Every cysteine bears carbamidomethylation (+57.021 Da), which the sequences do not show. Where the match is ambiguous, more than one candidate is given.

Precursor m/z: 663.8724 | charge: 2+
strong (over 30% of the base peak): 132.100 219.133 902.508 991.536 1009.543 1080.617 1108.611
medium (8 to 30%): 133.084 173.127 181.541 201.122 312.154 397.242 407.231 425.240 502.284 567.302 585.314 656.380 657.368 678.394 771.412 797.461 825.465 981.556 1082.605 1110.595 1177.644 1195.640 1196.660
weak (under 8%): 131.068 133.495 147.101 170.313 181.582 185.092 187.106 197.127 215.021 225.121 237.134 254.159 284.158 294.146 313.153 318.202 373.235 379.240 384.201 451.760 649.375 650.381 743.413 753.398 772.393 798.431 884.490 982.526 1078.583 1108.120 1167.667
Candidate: (pyro)-QLSLPRFPSVSL
Confidence: 99%
Formula: C62H99N15O17 | Matched intensity: 72% | Backbone bonds with an ion: 8 of 11 | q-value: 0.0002 | From protein: Proline-rich protein 4 (PRR4, Q16378) | Position in protein: 101-112 | Precursor neutral mass: 1325.730 Da
Peak annotations: 132.10 y1; 185.09 PS internal; 187.11 SV internal; 197.13 a2; 201.12 y2-H2O; 219.13 y2; 225.12 b2; 254.16 PR internal; 284.16 a3; 294.15 b3-H2O; 312.15 b3; 318.20 y3; 397.24 a4; 407.23 b4-H2O; 425.24 b4; 451.76 y8^2; 502.28 y5; 585.31 PRFPS internal; 678.39 b6; 797.46 a7; 825.47 b7; 884.49 y8-H2O; 902.51 y8; 991.54 b9-H2O; 1009.54 b9; 1080.62 a10; 1108.61 b10; 1177.64 b11-H2O; 1195.64 b11

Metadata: Origin (species): Homo sapiens. Endogenous (native) tear fluid peptides were profiled to characterise circulating O-glycopeptides and how O-glycan proximity affects proteolytic cleavage. Tear fluid from two individual donors and one pooled sample was analysed label-free without enzymatic digestion. Was there a digestion step? No, the peptides were measured without protease treatment. The fragmentation method was HCD, and the measurements were made on Orbitrap Eclipse.